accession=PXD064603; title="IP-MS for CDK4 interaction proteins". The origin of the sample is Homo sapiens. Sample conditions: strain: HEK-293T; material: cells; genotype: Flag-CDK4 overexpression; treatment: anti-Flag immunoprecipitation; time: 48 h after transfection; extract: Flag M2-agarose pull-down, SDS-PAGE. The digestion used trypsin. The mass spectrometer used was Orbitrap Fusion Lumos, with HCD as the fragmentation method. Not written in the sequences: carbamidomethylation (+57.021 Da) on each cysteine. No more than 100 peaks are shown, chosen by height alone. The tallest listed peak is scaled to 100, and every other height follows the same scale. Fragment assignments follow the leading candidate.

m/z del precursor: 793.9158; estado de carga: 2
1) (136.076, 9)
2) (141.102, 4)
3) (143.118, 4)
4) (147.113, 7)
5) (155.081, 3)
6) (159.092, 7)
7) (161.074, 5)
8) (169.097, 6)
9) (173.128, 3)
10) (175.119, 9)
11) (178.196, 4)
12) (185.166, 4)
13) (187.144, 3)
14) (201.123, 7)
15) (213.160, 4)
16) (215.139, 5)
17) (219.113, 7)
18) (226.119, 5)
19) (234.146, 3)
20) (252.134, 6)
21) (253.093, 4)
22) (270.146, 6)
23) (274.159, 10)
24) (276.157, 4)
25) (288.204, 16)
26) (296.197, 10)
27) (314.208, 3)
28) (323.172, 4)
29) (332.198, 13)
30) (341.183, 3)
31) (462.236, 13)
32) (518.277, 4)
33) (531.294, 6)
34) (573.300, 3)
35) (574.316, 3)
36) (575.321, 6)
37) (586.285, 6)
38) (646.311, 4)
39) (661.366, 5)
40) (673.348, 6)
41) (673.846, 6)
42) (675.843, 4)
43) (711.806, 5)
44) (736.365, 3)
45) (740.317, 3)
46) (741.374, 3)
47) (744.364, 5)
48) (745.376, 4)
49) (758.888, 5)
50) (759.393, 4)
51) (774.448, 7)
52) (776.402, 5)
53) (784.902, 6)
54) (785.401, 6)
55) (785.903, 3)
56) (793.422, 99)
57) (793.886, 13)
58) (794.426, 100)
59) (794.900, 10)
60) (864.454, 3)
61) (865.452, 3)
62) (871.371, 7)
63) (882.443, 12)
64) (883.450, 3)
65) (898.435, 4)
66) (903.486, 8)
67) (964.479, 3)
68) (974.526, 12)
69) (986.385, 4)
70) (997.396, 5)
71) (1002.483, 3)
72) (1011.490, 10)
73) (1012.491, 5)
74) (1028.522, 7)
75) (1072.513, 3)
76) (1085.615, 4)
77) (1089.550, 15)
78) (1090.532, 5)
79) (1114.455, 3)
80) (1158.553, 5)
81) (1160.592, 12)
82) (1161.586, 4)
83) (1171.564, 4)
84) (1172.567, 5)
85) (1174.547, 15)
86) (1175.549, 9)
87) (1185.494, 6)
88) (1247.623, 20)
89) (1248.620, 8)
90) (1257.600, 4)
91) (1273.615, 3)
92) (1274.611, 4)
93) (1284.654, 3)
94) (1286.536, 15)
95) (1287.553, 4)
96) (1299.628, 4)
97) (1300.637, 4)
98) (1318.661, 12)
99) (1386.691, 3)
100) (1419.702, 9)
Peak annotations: -
Interpretation: no reliable match
Neutral mass: 1585.817 Da